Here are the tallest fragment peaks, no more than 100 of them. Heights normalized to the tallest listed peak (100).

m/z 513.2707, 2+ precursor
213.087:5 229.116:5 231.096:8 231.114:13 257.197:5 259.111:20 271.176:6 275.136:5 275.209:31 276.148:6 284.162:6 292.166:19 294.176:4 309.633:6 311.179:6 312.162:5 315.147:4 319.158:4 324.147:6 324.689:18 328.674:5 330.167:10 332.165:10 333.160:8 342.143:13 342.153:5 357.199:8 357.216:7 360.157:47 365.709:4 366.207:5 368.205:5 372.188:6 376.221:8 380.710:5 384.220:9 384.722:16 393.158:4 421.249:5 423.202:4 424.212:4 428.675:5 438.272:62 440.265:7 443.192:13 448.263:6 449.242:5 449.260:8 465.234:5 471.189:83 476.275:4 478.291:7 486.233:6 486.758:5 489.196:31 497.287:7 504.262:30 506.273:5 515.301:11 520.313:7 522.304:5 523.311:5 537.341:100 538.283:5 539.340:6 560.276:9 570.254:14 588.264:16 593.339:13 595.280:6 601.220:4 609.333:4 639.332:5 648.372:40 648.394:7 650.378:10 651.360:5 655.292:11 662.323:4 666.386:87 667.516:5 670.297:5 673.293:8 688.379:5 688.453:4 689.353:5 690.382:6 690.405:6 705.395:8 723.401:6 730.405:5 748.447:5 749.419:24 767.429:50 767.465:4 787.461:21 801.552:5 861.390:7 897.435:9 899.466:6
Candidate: (-17.03)-QFTEVYKK
Confidence in the match: near certain, 99%
PTMs: cyclisation to pyroglutamate on the N-terminus
Chemical formula: C49H72N10O14
Calculated monoisotopic mass: 1024.5229 Da
Intensity explained: 63%
Bond coverage: 5 of 7
Order not fixed by the main ion series: Q1-F2
Fragment ions: int TE-H2O at 213.087; int TE at 231.096; a2 at 231.114; y2-H2O at 257.197; b2 at 259.111; y2 at 275.209; int YK at 292.166; y5-H2O^2 at 324.689; int TEV at 330.167; a3 at 332.165; b3-H2O at 342.143; b3 at 360.157; y6^2 at 384.220; y3-NH3 at 421.249; y3 at 438.272; y7-NH3^2 at 449.242; b4-H2O at 471.189; b4 at 489.196; parent-H2O^2 at 504.262; y4-NH3 at 520.313; y4 at 537.341; a5 at 560.276; b5-H2O at 570.254; b5 at 588.264; y5-H2O at 648.372; y5 at 666.386; y6-H2O at 749.419; y6 at 767.429

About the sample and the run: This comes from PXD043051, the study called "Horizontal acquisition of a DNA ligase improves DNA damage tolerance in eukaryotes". The analysed material came from Adineta vaga. The sample: material: whole animal soluble protein extract. The sample was digested using trypsin. Acquisition was done on timsTOF Pro.